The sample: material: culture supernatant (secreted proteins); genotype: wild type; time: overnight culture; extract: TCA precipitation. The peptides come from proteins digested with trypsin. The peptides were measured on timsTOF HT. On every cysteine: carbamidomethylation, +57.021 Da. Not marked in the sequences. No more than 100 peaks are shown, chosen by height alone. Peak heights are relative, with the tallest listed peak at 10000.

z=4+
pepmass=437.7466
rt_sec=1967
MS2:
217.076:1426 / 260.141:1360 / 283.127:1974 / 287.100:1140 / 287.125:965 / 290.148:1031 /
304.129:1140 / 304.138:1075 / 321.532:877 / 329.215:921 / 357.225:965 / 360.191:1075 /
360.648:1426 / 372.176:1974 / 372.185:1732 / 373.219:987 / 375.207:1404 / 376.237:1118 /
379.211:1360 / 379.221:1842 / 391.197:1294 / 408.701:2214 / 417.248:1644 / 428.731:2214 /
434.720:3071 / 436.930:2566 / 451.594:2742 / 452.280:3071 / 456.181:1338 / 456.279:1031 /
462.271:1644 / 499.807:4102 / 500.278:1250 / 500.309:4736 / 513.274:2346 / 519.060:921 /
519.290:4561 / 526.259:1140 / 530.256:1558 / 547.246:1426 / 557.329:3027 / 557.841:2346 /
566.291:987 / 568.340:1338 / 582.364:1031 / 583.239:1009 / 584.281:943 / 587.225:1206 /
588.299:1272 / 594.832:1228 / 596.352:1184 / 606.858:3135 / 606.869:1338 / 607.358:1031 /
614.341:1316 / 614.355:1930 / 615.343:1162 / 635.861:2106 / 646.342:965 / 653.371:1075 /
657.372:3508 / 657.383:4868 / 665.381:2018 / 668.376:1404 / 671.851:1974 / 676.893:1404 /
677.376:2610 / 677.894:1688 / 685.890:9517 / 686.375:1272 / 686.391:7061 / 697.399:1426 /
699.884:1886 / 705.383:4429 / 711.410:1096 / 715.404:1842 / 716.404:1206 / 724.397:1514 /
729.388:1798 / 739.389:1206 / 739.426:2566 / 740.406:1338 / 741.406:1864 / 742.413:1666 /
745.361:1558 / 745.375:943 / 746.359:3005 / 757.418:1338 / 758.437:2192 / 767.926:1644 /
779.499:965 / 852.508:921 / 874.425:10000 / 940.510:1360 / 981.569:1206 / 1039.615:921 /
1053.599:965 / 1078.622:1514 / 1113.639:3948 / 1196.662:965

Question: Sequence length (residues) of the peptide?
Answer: It has 15 residues.

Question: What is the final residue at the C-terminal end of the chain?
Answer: R = arginine.

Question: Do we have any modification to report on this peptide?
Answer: Nope.

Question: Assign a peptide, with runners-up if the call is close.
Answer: LTYGTVDKLPIRTDR
Match confidence: 99%

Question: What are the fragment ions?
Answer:
* 290.148 = y2
* 360.191 = b3-18
* 379.221 = y6(2+)
* 391.197 = y3
* 499.807 = y8(2+)
* 500.309 = y8(2+)+i
* 557.329 = y9(2+)
* 606.858 = y10(2+)
* 607.358 = y10(2+)+i
* 657.383 = y11(2+)
* 676.893 = y12-18(2+)
* 677.376 = y12-17(2+)
* 685.890 = y12(2+)
* 686.391 = y12(2+)+i
* 739.426 = y6-18
* 740.406 = y6-17
* 757.418 = y6
* 852.508 = y7-18
* 981.569 = y8-17
* 1113.639 = y9

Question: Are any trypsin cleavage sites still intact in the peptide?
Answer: 2, namely after K8 and R12.

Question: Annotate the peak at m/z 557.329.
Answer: At m/z 557.329 the ion is y9(2+), which denotes the last 9 residues (DKLPIRTDR), charge 2+.

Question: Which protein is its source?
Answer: Dipeptidyl-peptidase (D1632_02590, A0A3M7LFP6), residues 561 to 575.